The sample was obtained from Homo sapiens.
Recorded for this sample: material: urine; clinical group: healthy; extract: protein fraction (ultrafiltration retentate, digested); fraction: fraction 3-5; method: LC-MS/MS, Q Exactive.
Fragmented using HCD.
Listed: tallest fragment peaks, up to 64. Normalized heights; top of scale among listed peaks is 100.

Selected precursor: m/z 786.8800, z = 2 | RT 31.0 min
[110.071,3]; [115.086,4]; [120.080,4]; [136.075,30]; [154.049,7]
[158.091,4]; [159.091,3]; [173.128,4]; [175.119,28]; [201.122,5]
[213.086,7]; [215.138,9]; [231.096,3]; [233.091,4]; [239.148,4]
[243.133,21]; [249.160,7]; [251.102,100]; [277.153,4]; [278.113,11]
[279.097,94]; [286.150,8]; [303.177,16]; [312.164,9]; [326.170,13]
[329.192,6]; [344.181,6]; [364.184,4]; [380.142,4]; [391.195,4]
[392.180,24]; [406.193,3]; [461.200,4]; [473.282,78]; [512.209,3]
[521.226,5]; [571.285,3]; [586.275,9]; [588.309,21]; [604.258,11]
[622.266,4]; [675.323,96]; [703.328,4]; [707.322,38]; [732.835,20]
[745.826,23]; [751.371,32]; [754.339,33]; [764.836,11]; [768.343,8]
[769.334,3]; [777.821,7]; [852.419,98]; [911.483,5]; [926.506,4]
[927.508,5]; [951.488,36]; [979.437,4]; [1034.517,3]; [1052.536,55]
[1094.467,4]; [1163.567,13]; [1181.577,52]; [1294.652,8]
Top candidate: DYIETVTYDGIQR - very strong
Monoisotopic mass: 1571.7468 Da; Precursor error: -0.8 ppm; Explained intensity: 71%; Backbone bonds with an ion: 10 of 12; Protein match: Low-density lipoprotein receptor-related protein 2 (LRP2, P98164); Position in protein: 579-591; Protein's organism: Homo sapiens; Measured neutral mass: 1571.745 Da; Order not fixed by the main ion series: D1-Y2, G10-I11
Peak annotations:
y1 +R 175.119
y2 +Q 303.177
y4 +GI 473.282
y5 +D 588.309
y6 +Y 751.371
y7 +T 852.419
y8 +V 951.488
y9 +T 1052.536
y10 +E 1181.577
y11 +I 1294.652
b2 +DY 279.097
b3 +I 392.180
b4 +E 521.226
b5 +T 622.266
y1-NH3 158.091
y2-NH3 286.150
y5-NH3 571.285
y9-H2O 1034.517
y10-H2O 1163.567
b5-H2O 604.258
b6-H2O 703.328
a2 251.102
a3 364.184
int. TV-CO 173.128
int. TV 201.122
int. ET-H2O 213.086
int. IE-CO 215.138
int. ET 231.096
int. IE 243.133
int. YI-CO 249.160
int. YI 277.153
int. IET-H2O 326.170
int. IET 344.181
int. TYD 380.142
int. YIE 406.193
immonium Y 136.075